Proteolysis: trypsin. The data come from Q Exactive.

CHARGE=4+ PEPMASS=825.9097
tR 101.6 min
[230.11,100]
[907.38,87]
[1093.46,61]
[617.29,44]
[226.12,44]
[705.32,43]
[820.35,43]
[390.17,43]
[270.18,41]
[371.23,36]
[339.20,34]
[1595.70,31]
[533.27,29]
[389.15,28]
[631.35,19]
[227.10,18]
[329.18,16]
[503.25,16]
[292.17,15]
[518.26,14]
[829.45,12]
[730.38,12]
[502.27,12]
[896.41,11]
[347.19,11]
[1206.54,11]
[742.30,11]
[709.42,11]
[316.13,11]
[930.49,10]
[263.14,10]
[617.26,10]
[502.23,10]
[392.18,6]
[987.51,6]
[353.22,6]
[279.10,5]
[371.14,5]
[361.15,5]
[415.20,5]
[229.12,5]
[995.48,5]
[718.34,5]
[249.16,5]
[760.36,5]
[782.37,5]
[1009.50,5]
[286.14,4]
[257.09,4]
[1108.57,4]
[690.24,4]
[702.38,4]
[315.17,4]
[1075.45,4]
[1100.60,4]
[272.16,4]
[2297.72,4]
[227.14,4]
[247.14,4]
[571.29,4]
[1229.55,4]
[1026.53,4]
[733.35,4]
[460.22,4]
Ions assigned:
y3: 347.19
y4: 533.27
y6: 705.32
y7: 820.35
y8: 907.38
y9: 1093.46
y10: 1206.54
y13: 1595.70
b3: 270.18
b4: 371.23
b7: 709.42
b9: 987.51
b10: 1100.60
y3-H2O: 329.18
y9-H2O: 1075.45
b4-H2O: 353.22
int. PQ: 226.12
int. PE: 227.10
int. DI: 229.12
int. YD: 279.10
int. YK: 292.17
int. VNT: 315.17
int. WE: 316.13
int. PQL: 339.20
int. WSD-H2O: 371.14
int. WSD: 389.15
int. PEY: 390.17
int. LYD: 392.18
int. IWSD: 502.23
int. PQLY: 502.27
int. PEYI: 503.25
int. YKPE: 518.26
int. PQLYD: 617.29
int. PQLYDI: 730.38
Leading candidate: AVVTPQLYDIVNTYKPEYIWSDGDWEAK (fairly confident, 90%)
PTMs: none
Calculated monoisotopic mass: 3299.6027 Da